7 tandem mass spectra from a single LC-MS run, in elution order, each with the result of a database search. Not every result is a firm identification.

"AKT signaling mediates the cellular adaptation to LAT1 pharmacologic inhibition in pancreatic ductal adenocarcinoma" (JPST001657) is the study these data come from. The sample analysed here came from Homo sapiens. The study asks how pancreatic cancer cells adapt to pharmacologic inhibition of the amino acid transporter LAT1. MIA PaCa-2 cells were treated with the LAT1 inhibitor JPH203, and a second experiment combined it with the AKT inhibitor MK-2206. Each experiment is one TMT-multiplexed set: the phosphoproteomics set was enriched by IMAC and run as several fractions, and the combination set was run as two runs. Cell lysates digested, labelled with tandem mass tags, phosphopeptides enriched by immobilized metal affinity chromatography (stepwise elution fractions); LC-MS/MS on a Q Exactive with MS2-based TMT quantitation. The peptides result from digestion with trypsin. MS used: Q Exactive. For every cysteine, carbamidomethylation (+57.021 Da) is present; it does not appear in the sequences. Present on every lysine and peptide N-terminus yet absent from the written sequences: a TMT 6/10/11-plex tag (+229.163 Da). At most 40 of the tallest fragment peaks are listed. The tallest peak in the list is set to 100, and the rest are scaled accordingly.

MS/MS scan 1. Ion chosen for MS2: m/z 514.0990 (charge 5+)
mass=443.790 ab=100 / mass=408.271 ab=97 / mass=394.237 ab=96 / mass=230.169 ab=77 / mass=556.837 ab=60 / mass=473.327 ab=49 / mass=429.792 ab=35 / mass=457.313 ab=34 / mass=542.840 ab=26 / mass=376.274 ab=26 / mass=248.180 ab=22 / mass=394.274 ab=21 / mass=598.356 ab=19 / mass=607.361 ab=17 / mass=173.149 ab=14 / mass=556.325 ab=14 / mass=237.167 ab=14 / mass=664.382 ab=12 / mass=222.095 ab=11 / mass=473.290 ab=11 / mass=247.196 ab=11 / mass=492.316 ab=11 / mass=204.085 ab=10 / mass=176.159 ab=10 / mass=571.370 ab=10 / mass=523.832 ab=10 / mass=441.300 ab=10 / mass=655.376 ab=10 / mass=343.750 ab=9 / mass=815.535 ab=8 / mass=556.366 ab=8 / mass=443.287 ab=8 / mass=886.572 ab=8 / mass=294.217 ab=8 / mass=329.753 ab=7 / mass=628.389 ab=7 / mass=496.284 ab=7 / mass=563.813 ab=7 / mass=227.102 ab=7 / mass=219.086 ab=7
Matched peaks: 376.274 y1 +K, 473.327 y2 +P, 237.167 y2++, 563.813 y5++ +DKT(ph), 294.217 b1++ +K, 343.750 b2++ +V, 815.535 b3 +E, 408.271 b3++, 886.572 b4 +A, 443.790 b4++, 492.316 b5++ +P, 556.837 b6++ +E, 607.361 b7++ +T, 664.382 b8++ +N, 556.366 y3-H3PO4, 457.313 y4-H3PO4++, 571.370 y6-H3PO4++, 628.389 y7-H3PO4++, 598.356 b7-H2O++, 655.376 b8-H2O++, 227.102 int PE, 473.290 int DK, 230.169 whole tag
Possible sequences:
1. KVEAPETNIDKT(ph)PK (99%)
Theoretical neutral mass: 2565.4590 Da
Intensity explained: 66%
Stretches of unproven order: D10-T12

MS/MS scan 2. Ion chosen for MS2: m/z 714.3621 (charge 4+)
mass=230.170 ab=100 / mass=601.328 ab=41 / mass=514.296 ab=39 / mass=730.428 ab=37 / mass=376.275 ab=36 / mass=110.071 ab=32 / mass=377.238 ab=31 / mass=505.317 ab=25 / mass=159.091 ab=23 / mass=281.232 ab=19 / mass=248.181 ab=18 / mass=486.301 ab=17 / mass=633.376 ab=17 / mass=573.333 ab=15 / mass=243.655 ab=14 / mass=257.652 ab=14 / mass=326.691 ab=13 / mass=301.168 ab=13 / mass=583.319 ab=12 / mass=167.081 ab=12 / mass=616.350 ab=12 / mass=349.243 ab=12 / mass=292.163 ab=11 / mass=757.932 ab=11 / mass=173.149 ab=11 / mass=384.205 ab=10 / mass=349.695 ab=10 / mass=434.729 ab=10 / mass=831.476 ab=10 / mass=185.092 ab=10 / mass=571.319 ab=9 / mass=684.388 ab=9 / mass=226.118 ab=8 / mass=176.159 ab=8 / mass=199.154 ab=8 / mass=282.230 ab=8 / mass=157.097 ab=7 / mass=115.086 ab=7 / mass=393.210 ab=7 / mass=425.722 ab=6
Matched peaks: 376.275 y1 +K, 505.317 y2 +E, 633.376 y3 +Q, 730.428 y4 +P, 831.476 y5 +T, 757.932 y9++, 377.238 b1 +F, 514.296 b2 +H, 257.652 b2++, 601.328 b3 +S, 301.168 b3++, 349.695 b4++ +P, 616.350 y3-NH3, 583.319 b3-H2O, 292.163 b3-H2O++, 384.205 b5-H3PO4++, 434.729 b6-H3PO4++, 349.243 a1, 486.301 a2, 573.333 a3, 157.097 int SP-CO, 167.081 int SP-H2O, 185.092 int SP, 226.118 int PQ, 684.388 int PNKD, 110.071 H immonium, 159.091 W immonium, 230.170 whole tag
Possible sequences:
1. FHSPS(ph)TTWSPNKDTPQEK (45%)
2. FHSPST(ph)TWSPNKDTPQEK (35%)
3. FHSPSTTWS(ph)PNKDTPQEK (15%)
The site of the modification is ambiguous.

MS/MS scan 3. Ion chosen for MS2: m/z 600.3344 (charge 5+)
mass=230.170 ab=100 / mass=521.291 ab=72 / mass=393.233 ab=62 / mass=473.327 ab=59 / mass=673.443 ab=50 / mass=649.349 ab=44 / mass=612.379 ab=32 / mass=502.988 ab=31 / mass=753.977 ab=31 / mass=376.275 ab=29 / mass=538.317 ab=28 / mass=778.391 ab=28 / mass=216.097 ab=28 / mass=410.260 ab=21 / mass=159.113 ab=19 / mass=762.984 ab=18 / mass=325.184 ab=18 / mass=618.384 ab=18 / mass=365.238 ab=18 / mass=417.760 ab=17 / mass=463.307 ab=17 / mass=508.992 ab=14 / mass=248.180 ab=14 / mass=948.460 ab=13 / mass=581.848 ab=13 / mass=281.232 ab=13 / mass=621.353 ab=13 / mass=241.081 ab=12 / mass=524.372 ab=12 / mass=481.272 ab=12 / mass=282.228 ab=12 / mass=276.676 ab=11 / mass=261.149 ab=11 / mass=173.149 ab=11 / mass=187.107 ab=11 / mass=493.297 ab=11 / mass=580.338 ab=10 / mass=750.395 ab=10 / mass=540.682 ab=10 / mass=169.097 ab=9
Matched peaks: 376.275 y1 +K, 463.307 y2 +S, 673.443 y4 +PL, 393.233 b1 +Y, 521.291 b2 +Q, 649.349 b3 +Q, 778.391 b4 +E, 753.977 y10-H3PO4++, 948.460 b6-H2O, 365.238 a1, 493.297 a2, 621.353 a3, 750.395 a4, 159.113 int SV-CO, 169.097 int SV-H2O, 187.107 int SV, 216.097 int SQ, 230.170 whole tag
Possible sequences:
1. YQQETSVSQLPGRPKS(ph)PLSK (45%)
2. YQQETS(ph)VSQLPGRPKSPLSK (20%)
3. YQQET(ph)SVSQLPGRPKSPLSK (15%)
4. YQQETSVS(ph)QLPGRPKSPLSK (10%)
The site of the modification is ambiguous.

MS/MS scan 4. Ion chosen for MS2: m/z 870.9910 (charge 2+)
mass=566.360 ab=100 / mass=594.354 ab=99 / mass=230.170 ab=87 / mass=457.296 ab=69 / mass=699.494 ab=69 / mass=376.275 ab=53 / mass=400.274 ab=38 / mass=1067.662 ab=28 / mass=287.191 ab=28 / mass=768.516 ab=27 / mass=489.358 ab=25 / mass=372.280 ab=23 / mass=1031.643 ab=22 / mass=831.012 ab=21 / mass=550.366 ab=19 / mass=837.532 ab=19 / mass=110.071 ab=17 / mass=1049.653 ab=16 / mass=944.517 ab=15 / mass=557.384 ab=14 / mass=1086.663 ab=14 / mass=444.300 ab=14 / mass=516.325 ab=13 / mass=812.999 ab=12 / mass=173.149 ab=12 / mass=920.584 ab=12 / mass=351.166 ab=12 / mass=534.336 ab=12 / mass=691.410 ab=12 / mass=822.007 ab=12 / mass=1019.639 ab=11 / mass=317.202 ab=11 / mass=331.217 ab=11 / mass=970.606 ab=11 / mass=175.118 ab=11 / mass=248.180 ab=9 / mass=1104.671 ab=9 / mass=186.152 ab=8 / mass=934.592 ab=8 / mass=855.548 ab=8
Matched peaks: 376.275 y1 +K, 489.358 y2 +L, 699.494 y4 +PL, 287.191 b1 +G, 400.274 b2 +L, 457.296 b3 +G, 594.354 b4 +H, 691.410 b5 +P, 768.516 y5-H3PO4, 855.548 y6-H3PO4, 1049.653 y8-H3PO4, 944.517 b8-H3PO4, 372.280 a2, 566.360 a4, 822.007 p-H3PO4++, 110.071 H immonium, 230.170 whole tag
Possible sequences:
1. GLGHPPSS(ph)PLLK (95%)
Theoretical neutral mass: 1739.9741 Da
Intensity explained: 69%
Stretches of unproven order: P6-S8, P9-L10

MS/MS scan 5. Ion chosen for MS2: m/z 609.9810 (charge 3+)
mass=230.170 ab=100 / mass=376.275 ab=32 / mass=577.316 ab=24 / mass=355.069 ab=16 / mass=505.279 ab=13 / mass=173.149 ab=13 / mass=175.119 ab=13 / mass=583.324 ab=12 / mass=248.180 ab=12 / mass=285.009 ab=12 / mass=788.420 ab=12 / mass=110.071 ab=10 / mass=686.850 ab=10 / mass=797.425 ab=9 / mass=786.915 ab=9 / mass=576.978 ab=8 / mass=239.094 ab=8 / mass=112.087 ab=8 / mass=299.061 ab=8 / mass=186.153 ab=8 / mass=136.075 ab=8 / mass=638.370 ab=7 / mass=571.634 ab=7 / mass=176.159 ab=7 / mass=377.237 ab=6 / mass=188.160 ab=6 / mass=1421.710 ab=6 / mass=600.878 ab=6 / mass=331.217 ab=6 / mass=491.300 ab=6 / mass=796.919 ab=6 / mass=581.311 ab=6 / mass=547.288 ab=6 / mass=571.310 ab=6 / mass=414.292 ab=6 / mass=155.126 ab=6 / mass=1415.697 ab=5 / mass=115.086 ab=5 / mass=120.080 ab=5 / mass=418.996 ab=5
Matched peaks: 376.275 y1 +K, 491.300 y2 +D, 638.370 y3 +F, 377.237 b1 +F, 505.279 b4++ +CKD, 577.316 p-H3PO4+++, 120.080 F immonium, 230.170 whole tag
Possible sequences:
1. FCKDT(ph)FDK (99%)
Theoretical neutral mass: 1826.9247 Da
Intensity explained: 42%
Stretches of unproven order: C2-D4

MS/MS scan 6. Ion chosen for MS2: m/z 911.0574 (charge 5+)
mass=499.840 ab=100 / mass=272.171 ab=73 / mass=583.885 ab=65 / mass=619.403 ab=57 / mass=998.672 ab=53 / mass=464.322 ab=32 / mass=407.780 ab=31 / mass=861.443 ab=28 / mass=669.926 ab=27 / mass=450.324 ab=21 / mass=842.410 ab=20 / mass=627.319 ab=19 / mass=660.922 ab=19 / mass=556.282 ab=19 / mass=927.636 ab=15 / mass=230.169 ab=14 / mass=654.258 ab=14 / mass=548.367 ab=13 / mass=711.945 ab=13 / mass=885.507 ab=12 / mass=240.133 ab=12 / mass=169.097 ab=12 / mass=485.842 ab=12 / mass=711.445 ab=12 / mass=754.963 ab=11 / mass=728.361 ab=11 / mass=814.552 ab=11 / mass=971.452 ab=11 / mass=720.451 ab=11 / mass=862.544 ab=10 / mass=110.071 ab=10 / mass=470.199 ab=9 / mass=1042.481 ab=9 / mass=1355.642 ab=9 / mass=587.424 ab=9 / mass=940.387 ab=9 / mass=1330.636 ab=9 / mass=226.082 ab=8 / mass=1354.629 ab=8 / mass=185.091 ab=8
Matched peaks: 272.171 y2 +PR, 654.258 y5 +SQS(ph), 940.387 y8 +NTA, 587.424 b1 +K, 814.552 b3 +LN, 407.780 b3++, 927.636 b4 +L, 464.322 b4++, 998.672 b5 +A, 499.840 b5++, 548.367 b6++ +P, 583.885 b7++ +A, 619.403 b8++ +A, 669.926 b9++ +T, 720.451 b10++ +T, 885.507 b13++ +SNE, 556.282 y5-H3PO4, 627.319 y6-H3PO4, 728.361 y7-H3PO4, 842.410 y8-H3PO4, 971.452 y9-H3PO4, 1042.481 y10-H3PO4, 1354.629 y13-H3PO4, 660.922 b9-H2O++, 711.445 b10-H2O++, 754.963 b11-H2O++, 169.097 int AP, 185.091 int PS, 240.133 int APA, 470.199 int PSGNN, 110.071 H immonium, 230.169 whole tag, 711.945 b10-H2O++ iso1, 1355.642 y13-H3PO4 iso1
Possible sequences:
1. KLNLAPAATTSNEPSGNNPPTHLSLDPTNAENTASQS(ph)PR (85%)
2. something else (15%)
Theoretical neutral mass: 4550.2444 Da
Intensity explained: 90%
Stretches of unproven order: L2-N3, S11-E13, P14-E31, N32-A34, S35-S37, P38-R39

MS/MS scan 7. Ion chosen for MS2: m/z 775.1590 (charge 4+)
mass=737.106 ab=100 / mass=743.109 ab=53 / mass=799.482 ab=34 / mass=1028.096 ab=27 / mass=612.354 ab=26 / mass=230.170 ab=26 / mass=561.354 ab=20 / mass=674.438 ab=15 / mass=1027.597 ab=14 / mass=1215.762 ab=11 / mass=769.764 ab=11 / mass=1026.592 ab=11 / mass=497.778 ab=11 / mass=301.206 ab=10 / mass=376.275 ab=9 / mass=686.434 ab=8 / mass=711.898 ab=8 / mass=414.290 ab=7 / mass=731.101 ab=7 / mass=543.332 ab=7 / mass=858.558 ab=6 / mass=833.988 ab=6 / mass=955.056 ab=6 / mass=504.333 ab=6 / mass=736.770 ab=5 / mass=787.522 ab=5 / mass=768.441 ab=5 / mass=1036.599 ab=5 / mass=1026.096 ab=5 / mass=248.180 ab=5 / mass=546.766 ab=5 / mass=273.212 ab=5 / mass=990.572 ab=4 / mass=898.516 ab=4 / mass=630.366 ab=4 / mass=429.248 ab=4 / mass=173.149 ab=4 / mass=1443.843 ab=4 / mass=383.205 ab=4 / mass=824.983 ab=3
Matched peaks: 376.275 y1 +K, 561.354 y3 +AN, 674.438 y4 +L, 787.522 y5 +L, 301.206 b1 +A, 414.290 b2 +I, 273.212 a1, 230.170 whole tag
Possible sequences:
1. AICVYGAGDLNWMLQNHHLLANK isolated at M+1 (85%)
2. something else (15%)
Theoretical neutral mass: 3095.6203 Da
Intensity explained: 19%
Stretches of unproven order: C3-H18, A21-N22